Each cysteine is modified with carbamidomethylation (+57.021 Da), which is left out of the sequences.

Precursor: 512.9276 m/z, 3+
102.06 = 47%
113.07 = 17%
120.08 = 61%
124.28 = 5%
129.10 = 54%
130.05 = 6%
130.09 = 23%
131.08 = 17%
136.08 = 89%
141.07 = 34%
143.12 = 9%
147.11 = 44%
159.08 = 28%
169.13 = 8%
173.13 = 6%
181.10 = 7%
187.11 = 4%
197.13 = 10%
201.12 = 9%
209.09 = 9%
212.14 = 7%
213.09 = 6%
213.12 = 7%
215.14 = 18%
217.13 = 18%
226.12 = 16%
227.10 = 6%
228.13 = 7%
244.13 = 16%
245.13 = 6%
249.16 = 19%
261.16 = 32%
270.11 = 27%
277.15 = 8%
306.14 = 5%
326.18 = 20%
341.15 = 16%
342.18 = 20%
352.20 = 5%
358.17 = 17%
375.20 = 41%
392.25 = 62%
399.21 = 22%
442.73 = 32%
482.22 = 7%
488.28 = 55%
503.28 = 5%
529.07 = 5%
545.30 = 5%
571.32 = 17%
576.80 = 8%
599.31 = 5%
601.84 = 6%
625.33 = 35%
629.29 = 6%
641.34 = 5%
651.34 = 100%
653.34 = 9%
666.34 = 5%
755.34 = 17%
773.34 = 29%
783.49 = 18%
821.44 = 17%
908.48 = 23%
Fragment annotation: 147.11 y(1) +K; 261.16 y(2) +N; 131.08 y(2)^2+; 375.20 y(3) +N; 488.28 y(4) +L; 651.34 y(5) +Y; 326.18 y(5)^2+; 821.44 y(7) +GI; 908.48 y(8) +S; 576.80 y(10)^2+ +PF; 625.33 y(11)^2+ +P; 159.08 b(2) +GT; 482.22 b(5) +EPP; 629.29 b(6) +F; 773.34 b(8) +SG; 129.10 y(1)-H2O; 130.09 y(1)-NH3; 244.13 y(2)-NH3; 358.17 y(3)-NH3; 141.07 b(2)-H2O; 270.11 b(3)-H2O; 755.34 b(8)-H2O; 209.09 internal EP-H2O; 217.13 internal PF-CO; 227.10 internal EP; 228.13 internal LN; 245.13 internal PF; 249.16 internal IY-CO; 277.15 internal IY; 342.18 internal PPF; 102.06 imm. E; 120.08 imm. F; 136.08 imm. Y
Leading candidate: GTEPPFSGIYLNNK
Certainty: near certain
Molecular formula: C70H105N17O22
Calculated monoisotopic mass: 1535.7620 Da
Mass error: -0.7 ppm
Observed mass: 1535.761 Da
Stretches of unproven order: G1-T2

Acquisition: Source organism: Homo sapiens. Sample details: material: colorectal tissue, microdissected cells (FFPE); clinical group: adenoma. The proteins had been digested by trypsin. Ion dissociation was performed by HCD.